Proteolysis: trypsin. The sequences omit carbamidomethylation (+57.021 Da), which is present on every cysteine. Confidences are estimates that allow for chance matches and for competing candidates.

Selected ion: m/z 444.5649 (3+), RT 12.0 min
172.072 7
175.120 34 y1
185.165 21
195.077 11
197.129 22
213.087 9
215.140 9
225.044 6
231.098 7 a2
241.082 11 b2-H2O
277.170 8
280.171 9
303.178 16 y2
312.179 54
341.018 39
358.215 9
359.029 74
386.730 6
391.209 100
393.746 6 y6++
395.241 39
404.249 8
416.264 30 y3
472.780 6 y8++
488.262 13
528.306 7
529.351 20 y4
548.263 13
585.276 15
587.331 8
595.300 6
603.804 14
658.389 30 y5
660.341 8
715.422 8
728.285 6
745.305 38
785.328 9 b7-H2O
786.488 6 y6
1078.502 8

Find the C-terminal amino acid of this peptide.
R, that is, arginine.

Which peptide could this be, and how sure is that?
EEESAKEILQR
Chance of being right: 99%

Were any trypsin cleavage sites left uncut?
1; cleavage was missed after K6.

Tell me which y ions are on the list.
y1, y2, y3, y4, y5, y6 and y8.